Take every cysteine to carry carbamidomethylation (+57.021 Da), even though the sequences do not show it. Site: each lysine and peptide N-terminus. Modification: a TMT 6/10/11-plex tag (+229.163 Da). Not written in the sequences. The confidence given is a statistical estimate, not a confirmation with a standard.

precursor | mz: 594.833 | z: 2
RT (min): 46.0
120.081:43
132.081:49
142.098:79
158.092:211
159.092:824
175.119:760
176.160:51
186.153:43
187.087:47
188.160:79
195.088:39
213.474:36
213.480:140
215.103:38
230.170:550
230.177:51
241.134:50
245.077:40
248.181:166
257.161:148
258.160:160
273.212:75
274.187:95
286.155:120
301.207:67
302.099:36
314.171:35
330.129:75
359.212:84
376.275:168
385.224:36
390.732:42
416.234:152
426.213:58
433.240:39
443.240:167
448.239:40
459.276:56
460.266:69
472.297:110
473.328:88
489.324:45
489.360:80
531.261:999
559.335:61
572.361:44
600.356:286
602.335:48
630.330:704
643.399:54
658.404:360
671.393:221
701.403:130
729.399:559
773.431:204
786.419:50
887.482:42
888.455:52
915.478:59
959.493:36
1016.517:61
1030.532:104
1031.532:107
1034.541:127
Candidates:
1) ADDVVWVR (high)
Modified residues: only the fixed ones | Chemical formula: C51[13C]4H86N13[15N]O15 | Calculated monoisotopic mass: 1187.6502 Da | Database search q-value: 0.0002 | Protein's organism: Mus musculus | Measured neutral mass: 1187.651 Da | Order not fixed by the main ion series: none
Peak identities: [(158.092, "y1-NH3"), (159.092, "Imm-W"), (175.119, "y1"), (215.103, "internal-DV"), (230.170, "cleaved tag"), (257.161, "y2-NH3"), (258.160, "internal-VW-CO"), (273.212, "a1"), (274.187, "y2"), (286.155, "internal-VW"), (301.207, "b1"), (314.171, "internal-DVV"), (330.129, "internal-DDV"), (385.224, "internal-VVW"), (416.234, "b2"), (443.240, "y3-NH3"), (460.266, "y3"), (531.261, "b3"), (559.335, "y4"), (602.335, "a4"), (630.330, "b4"), (658.404, "y5"), (701.403, "a5"), (729.399, "b5"), (773.431, "y6"), (887.482, "a6"), (888.455, "y7"), (915.478, "b6")]

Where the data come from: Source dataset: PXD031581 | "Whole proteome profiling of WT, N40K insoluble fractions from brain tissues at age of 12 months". Sample organism: Mus musculus. The sample: run type: fraction series; material: hippocampus; time: 12 months of age; extract: RIPA-insoluble fraction (8 M urea, 2% SDS); tmt mix: wild type and N40K transgenic; fraction: 35. The protein sample was treated with trypsin for digestion. Recorded with HCD fragmentation (instrument: Q Exactive HF).